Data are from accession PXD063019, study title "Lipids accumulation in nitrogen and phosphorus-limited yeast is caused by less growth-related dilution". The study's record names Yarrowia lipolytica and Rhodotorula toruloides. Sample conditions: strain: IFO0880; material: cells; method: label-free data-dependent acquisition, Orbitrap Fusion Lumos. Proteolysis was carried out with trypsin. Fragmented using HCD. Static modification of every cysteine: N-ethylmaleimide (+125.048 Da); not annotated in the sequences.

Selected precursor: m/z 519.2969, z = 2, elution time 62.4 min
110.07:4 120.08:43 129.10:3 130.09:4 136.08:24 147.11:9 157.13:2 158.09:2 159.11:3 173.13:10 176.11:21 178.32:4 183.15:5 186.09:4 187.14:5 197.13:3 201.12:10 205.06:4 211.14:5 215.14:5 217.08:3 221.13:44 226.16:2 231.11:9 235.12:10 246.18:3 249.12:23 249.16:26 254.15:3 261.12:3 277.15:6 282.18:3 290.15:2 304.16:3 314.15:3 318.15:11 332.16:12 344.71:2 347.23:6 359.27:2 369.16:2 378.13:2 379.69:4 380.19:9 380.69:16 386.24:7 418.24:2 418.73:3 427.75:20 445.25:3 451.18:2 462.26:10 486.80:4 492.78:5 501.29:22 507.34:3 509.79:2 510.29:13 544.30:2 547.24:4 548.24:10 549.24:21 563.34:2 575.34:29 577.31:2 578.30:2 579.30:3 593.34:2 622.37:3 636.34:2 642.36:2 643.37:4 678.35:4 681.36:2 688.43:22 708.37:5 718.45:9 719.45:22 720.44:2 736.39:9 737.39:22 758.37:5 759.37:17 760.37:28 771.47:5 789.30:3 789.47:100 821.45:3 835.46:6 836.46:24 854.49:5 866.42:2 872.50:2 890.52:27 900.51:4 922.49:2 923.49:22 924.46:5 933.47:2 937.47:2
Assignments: 120.08 (immonium F) | 129.10 (y1-H2O) | 130.09 (y1-NH3) | 147.11 (y1) | 173.13 (TV-CO internal) | 187.14 (TL-CO internal) | 197.13 (TL-H2O internal) | 201.12 (TV internal) | 215.14 (TL internal) | 217.08 (DT internal) | 221.13 (a2) | 231.11 (b2-H2O) | 246.18 (y2) | 249.12 (b2) | 332.16 (b3-H2O) | 344.71 (y6 2+) | 347.23 (y3) | 386.24 (y7-H2O 2+) | 462.26 (y4) | 510.29 (precursor-H2O 2+) | 575.34 (y5) | 688.43 (y6) | 771.47 (y7-H2O) | 789.47 (y7) | 872.50 (y8-H2O) | 890.52 (y8)
Candidates, best first:
* FTTLLDTVK (99%)
Precursor error: -1.2 ppm
Intensity explained: 44%
Neutral mass: 1036.579 Da
Cleavage: one end was not made by the enzyme
Order taken from the database: none